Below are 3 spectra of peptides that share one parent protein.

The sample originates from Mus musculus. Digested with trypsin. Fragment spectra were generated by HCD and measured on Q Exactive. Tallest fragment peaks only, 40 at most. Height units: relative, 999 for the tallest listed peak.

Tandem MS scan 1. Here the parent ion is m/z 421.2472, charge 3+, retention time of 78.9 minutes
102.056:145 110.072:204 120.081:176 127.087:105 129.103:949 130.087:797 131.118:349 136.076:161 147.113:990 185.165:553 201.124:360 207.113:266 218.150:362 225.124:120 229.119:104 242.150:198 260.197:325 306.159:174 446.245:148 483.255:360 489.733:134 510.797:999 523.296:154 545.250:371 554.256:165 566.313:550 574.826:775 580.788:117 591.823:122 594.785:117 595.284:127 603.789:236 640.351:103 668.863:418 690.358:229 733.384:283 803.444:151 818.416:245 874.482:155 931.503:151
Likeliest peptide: LQLRYQEIAK - near certain, 99%
Annotation:
  102.056 immonium E
  129.103 y1-H2O+
  130.087 y1-NH3+
  136.076 immonium Y
  147.113 y1+
  201.124 y2-NH3+
  218.150 y2+
  225.124 b2-NH3+
  242.150 b2+
  510.797 y8++
  566.313 y9-NH3++
  574.826 y9++
  733.384 y6-H2O+
  931.503 b7+

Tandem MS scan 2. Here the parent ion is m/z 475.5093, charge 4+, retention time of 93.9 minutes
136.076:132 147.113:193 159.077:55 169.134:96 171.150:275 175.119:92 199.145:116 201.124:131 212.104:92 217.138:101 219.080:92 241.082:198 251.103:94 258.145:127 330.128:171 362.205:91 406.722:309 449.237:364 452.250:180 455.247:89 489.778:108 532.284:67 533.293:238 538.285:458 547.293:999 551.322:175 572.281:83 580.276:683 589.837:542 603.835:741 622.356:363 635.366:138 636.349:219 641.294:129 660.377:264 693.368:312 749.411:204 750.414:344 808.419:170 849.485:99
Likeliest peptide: DGRREVVPPSIIMSSQK - near certain, 99%
Annotation:
  147.113 y1+
  171.150 internal VV-CO
  199.145 internal VV
  201.124 internal SI
  219.080 internal MS
  258.145 y2-NH3+
  362.205 y3+
  406.722 b7++
  449.237 y4+
  455.247 b8++
  538.285 b10-H2O++
  547.293 b10++
  580.276 y5+
  603.835 b11++
  660.377 b12++
  693.368 y6+

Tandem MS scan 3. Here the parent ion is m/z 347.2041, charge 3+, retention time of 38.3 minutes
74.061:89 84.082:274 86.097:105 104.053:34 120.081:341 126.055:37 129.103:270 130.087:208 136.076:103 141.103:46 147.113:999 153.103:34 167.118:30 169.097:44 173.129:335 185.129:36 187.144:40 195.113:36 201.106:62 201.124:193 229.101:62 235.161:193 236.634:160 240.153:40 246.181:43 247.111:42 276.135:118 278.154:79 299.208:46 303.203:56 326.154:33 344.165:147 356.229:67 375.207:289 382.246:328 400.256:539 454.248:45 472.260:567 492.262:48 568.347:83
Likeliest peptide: KAVTPAPPMK - near certain, 99%
Annotation:
  74.061 y1++
  84.082 immonium K-NH3
  104.053 immonium M
  129.103 y1-H2O+
  130.087 y1-NH3+
  141.103 b3-H2O++
  147.113 y1+
  167.118 internal PP-CO
  169.097 internal PA
  173.129 internal VT-CO
  195.113 internal PP
  201.106 internal PM-CO
  201.124 internal VT
  229.101 internal PM
  236.634 y4++
  240.153 b5-H2O++
  278.154 y2+
  299.208 b3+
  326.154 internal PPM
  375.207 y3+
  382.246 b4-H2O+
  400.256 b4+
  454.248 y4-H2O+
  472.260 y4+
  568.347 b6+

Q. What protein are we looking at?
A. NADH dehydrogenase [ubiquinone] 1 alpha subcomplex subunit 7 (Ndufa7, Q9Z1P6).

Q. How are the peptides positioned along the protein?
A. LQLRYQEIAK (24-33), DGRREVVPPSIIMSSQK (58-74), KAVTPAPPMK (93-102).

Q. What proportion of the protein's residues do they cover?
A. Together they cover 37 out of 113 residues (33%).